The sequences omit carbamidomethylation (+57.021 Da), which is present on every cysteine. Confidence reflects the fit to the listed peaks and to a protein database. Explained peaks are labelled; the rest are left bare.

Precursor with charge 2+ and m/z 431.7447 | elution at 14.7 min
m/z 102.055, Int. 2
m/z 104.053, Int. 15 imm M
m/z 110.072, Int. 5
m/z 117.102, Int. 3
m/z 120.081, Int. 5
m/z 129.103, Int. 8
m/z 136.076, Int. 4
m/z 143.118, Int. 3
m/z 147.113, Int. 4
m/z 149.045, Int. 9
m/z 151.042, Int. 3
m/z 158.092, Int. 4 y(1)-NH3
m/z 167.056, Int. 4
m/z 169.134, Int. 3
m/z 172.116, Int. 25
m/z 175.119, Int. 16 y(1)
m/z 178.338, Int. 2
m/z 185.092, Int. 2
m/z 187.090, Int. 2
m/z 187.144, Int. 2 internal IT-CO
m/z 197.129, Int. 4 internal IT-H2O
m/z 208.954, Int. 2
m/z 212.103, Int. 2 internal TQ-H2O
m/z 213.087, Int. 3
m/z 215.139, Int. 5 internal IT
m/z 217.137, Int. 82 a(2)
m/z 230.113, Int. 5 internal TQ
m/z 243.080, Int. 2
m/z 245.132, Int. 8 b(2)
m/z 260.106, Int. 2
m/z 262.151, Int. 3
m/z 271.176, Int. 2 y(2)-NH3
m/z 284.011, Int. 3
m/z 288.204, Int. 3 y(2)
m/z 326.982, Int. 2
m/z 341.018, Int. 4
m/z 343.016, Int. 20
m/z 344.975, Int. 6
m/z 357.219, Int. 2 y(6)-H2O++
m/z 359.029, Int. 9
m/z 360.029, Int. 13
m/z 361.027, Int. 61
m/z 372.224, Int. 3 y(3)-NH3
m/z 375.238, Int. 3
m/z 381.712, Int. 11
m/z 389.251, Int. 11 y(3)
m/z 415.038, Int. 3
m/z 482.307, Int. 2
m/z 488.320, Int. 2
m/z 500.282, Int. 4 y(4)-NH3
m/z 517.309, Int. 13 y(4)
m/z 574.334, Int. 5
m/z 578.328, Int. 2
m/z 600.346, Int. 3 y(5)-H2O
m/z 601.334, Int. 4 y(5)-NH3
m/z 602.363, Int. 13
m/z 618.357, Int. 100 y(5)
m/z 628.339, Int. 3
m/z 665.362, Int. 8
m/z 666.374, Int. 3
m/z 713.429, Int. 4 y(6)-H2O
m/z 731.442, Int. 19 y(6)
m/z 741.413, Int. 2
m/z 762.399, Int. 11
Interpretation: MITQTLR (0.99)
Mods: none
Theoretical neutral mass: 861.4742 Da
Share of listed intensity explained: 52%
Backbone bonds with an ion: 6 of 6
From protein: 3-ketoacyl-CoA thiolase (fadI, Q9KT59)
Location: 400-406
Order taken from the database: none

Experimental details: Sample origin: Vibrio cholerae O1 biovar El Tor str. N16961. Proteolysis was carried out with trypsin. The measurements were made on Orbitrap Fusion Lumos.